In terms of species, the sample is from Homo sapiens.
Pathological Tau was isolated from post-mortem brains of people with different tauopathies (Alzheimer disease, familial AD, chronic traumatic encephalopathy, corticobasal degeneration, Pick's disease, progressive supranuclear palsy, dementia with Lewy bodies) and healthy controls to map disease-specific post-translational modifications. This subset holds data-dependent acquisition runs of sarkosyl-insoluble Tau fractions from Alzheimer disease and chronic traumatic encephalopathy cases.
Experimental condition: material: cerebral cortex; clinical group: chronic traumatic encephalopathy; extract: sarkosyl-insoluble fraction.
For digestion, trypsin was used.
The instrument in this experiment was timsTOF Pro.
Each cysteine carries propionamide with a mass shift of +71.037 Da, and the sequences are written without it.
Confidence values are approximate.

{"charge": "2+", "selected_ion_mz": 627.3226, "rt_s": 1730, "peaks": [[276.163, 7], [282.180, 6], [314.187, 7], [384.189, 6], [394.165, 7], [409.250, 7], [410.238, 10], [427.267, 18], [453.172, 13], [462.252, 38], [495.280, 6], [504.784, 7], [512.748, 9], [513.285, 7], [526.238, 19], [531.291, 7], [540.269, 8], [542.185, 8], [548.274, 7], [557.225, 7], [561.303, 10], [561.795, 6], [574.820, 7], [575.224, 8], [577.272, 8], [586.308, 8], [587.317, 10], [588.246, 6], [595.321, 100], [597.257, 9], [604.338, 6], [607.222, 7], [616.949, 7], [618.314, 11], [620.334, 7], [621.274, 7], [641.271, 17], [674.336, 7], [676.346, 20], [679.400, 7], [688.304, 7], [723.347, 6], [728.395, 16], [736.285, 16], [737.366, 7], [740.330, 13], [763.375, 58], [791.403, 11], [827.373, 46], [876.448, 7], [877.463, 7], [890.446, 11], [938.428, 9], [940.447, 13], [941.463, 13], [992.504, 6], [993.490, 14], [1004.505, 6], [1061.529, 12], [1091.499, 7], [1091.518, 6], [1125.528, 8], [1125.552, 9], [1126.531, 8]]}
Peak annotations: 314.19 is b3; 409.25 is b4-H2O; 410.24 is b4-NH3; 427.27 is b4; 526.24 is y4; 540.27 is b10++; 577.27 is y5-CH4SO; 595.32 is prec-CH4SO++; 618.31 is prec-H2O++; 641.27 is y5; 676.35 is y6-CH4SO; 728.40 is b7; 740.33 is y6; 763.38 is y7-CH4SO; 827.37 is y7; 940.45 is y8; 1061.53 is b10-H2O; 1125.53 is y10; 1126.53 is y10 iso1
Best hit: KGQISVDGFM[Oxidation]R
Posterior probability: 0.99
Modifications: oxidation on M10
Backbone bonds with an ion: 7 of 10
From protein: 1-phosphatidylinositol 4,5-bisphosphate phosphodiesterase beta-1 (PLCB1, Q9NQ66)
Protein positions: 287-297
Stretches of unproven order: G2-Q3, G8-M10